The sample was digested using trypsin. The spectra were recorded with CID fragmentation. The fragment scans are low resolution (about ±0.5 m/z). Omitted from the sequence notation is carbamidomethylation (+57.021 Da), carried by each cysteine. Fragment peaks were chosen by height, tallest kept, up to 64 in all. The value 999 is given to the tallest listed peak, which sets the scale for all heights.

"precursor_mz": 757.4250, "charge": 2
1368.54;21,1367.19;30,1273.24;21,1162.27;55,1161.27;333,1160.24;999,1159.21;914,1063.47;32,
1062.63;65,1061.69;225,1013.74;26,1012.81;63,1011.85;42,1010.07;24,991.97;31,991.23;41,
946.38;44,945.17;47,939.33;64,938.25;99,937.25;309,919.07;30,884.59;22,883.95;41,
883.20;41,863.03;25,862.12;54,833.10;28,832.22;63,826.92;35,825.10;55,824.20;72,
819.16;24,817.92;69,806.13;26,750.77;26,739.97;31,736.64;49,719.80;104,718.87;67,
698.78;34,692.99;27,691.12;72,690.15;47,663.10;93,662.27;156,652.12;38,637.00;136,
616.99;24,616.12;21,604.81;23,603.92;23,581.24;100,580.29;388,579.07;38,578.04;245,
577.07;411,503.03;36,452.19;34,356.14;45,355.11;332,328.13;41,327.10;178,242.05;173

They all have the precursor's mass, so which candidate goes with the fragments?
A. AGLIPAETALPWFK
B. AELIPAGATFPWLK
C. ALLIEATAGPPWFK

AGLIPAETALPWFK (A). Matched b and y ion counts: 15 for A, 5 for B and 3 for C.

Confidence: 99%
Identified fragments: 242.05 [b3], 327.10 [a4], 355.11 [b4], 356.14 [b4+i], 452.19 [b5], 577.07 [y4], 580.29 [y10(2+)], 637.00 [y11(2+)], 652.12 [b7], 690.15 [y5], 806.13 [b9-18], 824.20 [b9], 937.25 [b10], 938.25 [b10+i], 991.23 [y8], 1159.21 [y10], 1368.54 [y12-17]